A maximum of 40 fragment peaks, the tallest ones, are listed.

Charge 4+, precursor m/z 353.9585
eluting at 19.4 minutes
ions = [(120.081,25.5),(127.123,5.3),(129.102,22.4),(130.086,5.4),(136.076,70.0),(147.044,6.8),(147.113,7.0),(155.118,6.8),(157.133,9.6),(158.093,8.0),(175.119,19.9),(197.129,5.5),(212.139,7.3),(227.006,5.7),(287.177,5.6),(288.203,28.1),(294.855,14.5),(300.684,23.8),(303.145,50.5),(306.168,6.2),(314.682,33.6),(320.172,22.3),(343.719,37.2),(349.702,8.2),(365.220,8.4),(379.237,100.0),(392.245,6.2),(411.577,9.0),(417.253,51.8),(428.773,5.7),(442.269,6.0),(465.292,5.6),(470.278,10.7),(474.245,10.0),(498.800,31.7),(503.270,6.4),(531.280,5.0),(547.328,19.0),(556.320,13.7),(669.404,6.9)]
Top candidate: YRPGT(-h2o)VALREIR
Estimated probability: 0.90
Chemical formula: C63H105N21O16; Intensity explained: 57%; Backbone bonds with an ion: 8 of 11; Precursor neutral mass: 1411.805 Da; Order not shown by the fragments: Y1-R2, P3-G4, R9-E10
What each peak is:
ion	m/z
y1	175.119
y2	288.203
y4++	287.177
y5++	343.719
y6++	379.237
y7++	428.773
y10++	547.328
y10+++	365.220
b2	320.172
b4	474.245
y1-NH3	158.093
y4-NH3	556.320
y5-NH3	669.404
b2-NH3	303.145
parent-NH3++++	349.702
Imm-Y	136.076

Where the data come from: Derived from Homo sapiens. Enzyme: trypsin. Fragmentation by HCD; spectra measured on Orbitrap Exploris 480.